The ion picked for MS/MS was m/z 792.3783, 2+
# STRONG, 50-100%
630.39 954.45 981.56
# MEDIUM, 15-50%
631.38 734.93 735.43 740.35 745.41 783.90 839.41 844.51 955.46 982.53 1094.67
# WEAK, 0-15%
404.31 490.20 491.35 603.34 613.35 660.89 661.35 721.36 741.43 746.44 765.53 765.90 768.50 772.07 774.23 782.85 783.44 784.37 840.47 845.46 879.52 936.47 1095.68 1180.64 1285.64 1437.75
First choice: N(deam)GWMLHVDPETGVK
Confidence: fairly confident, 95%
Modifications: deamidation on N1 | Chemical formula: C70H106N18O22S | Theoretical neutral mass: 1582.7450 Da | Explained intensity: 81% | Bonds covered: 8 of 13 | Taxon: Bifidobacterium longum
Peak labels: 630.39 y6, 954.45 b8, 981.56 y9, 955.46 b8 isotope, 844.51 y8, 734.93 y13^2+, 745.41 y7, 982.53 y9 isotope, 839.41 b7, 1094.67 y10, 631.38 y6 isotope, 740.35 b6, 845.46 y8 isotope, 1095.68 y10 isotope, 783.44 prec-18^2+, 840.47 b7 isotope, 1437.75 b13, 603.34 b5, 1180.64 b10, 404.31 y4, 490.20 b4, 746.44 y7 isotope, 936.47 b8-18, 741.43 b6 isotope

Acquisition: The study's record names Bifidobacterium longum subsp. infantis and Bifidobacterium longum subsp. infantis ATCC 15697 = JCM 1222 = DSM 20088. The sample: strain: ATCC 15697 (UMA 272); material: cells; medium: modified MRS with L-cysteine 0.03% and N-acetylglucosamine 2%; treatment: 15N-labeled N-acetylglucosamine; time: mid-exponential phase. The protein sample was treated with trypsin for digestion. Mass spectrometer used: Orbitrap Fusion. Fragment masses are of low resolution, good to about 0.5 m/z.